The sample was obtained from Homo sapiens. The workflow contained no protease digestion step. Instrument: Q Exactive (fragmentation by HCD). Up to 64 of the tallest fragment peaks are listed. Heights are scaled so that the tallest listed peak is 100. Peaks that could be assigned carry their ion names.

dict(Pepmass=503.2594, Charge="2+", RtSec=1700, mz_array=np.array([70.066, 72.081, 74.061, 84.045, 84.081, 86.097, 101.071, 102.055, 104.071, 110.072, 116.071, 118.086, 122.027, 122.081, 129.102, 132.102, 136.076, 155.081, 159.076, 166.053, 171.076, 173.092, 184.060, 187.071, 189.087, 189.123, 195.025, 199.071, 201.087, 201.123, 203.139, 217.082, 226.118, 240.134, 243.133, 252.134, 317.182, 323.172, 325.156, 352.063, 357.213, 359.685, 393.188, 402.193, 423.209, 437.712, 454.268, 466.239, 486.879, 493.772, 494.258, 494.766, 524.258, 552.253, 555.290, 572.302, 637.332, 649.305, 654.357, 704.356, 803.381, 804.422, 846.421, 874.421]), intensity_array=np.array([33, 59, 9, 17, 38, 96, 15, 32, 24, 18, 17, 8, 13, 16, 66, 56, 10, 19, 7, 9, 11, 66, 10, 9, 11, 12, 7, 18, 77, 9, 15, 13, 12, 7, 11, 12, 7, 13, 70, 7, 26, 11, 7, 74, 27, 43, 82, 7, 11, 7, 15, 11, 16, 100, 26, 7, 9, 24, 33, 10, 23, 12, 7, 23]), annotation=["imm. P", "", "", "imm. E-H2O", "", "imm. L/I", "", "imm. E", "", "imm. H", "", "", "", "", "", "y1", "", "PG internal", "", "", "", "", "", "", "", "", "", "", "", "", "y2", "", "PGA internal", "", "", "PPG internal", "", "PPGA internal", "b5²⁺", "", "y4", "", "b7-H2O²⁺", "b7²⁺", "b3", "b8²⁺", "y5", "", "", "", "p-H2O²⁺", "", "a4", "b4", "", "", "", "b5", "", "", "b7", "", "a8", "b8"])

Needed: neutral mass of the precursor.
From (m/z − 1.00728) × 2 we get 1004.504 Da.

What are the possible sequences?
REHEPPGAL
Match probability: 99%

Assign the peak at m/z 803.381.
The peak at m/z 803.381 is assigned to b7, which represents the first 7 residues (REHEPPG), charge 1+.